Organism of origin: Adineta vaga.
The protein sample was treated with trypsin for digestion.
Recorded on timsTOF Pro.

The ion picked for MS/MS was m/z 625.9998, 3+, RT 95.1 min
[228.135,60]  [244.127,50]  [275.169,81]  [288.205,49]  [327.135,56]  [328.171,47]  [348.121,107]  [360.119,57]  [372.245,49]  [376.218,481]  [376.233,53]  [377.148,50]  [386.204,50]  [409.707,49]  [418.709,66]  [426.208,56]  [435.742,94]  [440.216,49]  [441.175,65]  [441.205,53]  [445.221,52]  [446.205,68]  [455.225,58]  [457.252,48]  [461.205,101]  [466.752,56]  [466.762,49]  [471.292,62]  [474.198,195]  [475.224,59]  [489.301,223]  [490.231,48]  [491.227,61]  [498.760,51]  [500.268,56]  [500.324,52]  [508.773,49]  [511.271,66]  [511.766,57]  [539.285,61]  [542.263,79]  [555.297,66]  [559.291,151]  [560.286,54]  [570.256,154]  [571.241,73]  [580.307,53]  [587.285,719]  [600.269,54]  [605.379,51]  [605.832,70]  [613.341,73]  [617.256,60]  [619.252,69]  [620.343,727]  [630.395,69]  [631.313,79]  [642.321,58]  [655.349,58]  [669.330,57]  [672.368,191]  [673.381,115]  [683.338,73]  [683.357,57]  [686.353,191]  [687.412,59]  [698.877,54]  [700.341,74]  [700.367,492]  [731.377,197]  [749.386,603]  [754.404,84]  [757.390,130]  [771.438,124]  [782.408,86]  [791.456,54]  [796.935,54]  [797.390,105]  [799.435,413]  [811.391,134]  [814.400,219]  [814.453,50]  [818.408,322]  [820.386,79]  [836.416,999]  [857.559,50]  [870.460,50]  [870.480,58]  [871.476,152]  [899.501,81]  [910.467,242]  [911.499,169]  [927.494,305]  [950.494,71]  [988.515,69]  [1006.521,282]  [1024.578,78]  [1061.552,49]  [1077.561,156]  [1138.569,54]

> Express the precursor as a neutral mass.
It is 1874.978 Da, since (m/z − 1.00728) × 3 gives that value.

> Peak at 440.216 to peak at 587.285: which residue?
They sit 147.069 apart, and that matches phenylalanine (F) (residue mass 147.068).

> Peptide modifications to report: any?
No, nothing to report.

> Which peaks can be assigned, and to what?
[(228.135, "int. VAG"), (275.169, "y2"), (348.121, "int. SEM"), (376.218, "y3"), (377.148, "int. DNF"), (409.707, "y7-H2O^2"), (418.709, "y7^2"), (440.216, "b4"), (461.205, "int. LSEM"), (471.292, "y4-H2O"), (474.198, "int. PDNF"), (475.224, "int. EMIT"), (489.301, "y4"), (490.231, "int. DNFL"), (539.285, "y10^2"), (559.291, "a5"), (570.256, "b5-NH3"), (580.307, "y11-NH3^2"), (587.285, "b5"), (620.343, "y5"), (672.368, "a6"), (683.338, "b6-NH3"), (686.353, "int. PDNFLV"), (700.367, "b6"), (731.377, "y6-H2O"), (749.386, "y6"), (771.438, "a7"), (782.408, "b7-NH3"), (799.435, "b7"), (818.408, "y7-H2O"), (836.416, "y7"), (870.480, "b8"), (899.501, "a9"), (910.467, "b9-NH3"), (927.494, "b9"), (988.515, "y9-H2O"), (1006.521, "y9"), (1077.561, "y10")]

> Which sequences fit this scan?
LPDNFLVAGLSEMITQK
Confidence: very high

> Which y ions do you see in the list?
y2, y3, y4, y5, y6, y7, y9 and y10.

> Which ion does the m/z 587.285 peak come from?
The identity of the m/z 587.285 peak is b5: the first 5 residues (LPDNF), charge 1+.

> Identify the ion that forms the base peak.
The signal at m/z 836.416 is annotated y7: the last 7 residues (SEMITQK), charge 1+.

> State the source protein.
Uncharacterized protein (EDS130_LOCUS22963, A0A814T7F6, Adineta ricciae), residues 673 to 689 (other genes whose proteins hold it: 8).